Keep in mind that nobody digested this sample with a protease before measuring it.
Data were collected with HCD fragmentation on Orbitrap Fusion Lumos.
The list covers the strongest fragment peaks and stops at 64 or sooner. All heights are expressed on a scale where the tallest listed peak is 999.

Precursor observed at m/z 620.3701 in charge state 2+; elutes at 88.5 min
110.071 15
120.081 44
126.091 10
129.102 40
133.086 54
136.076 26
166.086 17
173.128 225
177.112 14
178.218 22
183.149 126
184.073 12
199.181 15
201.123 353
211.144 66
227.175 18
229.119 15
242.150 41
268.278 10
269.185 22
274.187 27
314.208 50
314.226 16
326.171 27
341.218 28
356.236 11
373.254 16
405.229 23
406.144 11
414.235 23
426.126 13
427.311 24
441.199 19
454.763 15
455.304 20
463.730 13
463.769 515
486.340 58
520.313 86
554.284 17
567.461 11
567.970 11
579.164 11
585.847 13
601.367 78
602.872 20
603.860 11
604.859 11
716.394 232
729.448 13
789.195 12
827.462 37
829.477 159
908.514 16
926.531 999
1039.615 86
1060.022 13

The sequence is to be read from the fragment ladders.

For precursor m/z 620.3701 and charge 2+: neutral mass 1238.726 Da.

The y series is read from the C-terminus and starts from water plus a proton (19.018):
y2 274.187: +255.169 = a gap that could be R + V
y3 373.254: +99.067 = V
y4 486.340: +113.086 = L/I
y5 601.367: +115.027 = D
y6 716.394: +115.027 = D
y7 829.477: +113.083 = L/I
y8 926.531: +97.054 = P
y9 1039.615: +113.084 = L/I
The gap from the last y ion to the whole peptide (MH+) is 200.12, which corresponds to a gap that could be L/I + S, or T + V

Take a proton (1.007) as the start and read the b series from the N-terminus:
b2 201.123: +200.116 = a gap that could be L/I + S, or T + V
b3 314.208: +113.085 = L/I

So far the sequence reads [200.116 Da]LPLDDLV[255.169 Da], with masses in place of the unread parts. I and L are not distinguished.

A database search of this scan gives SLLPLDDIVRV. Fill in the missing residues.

The gap of 200.116 is SL, calculated 200.116.
The gap of 255.169 is RV, calculated 255.170.
Peptide mass: 1238.723 Da (calculated).

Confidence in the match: secure
Peak identities:
173.128 → a(2)
183.149 → internal-LP-CO
199.181 → internal-LL-CO
201.123 → b(2)
211.144 → internal-LP
227.175 → internal-LL
229.119 → internal-LD
274.187 → y(2)
314.208 → b(3)
326.171 → internal-PLD
373.254 → y(3)
441.199 → internal-PLDD
454.763 → y(8)-H2O++
463.769 → y(8)++
486.340 → y(4)
520.313 → y(9)++
554.284 → internal-PLDDI
601.367 → y(5)
716.394 → y(6)
829.477 → y(7)
908.514 → y(8)-H2O
926.531 → y(8)
1039.615 → y(9)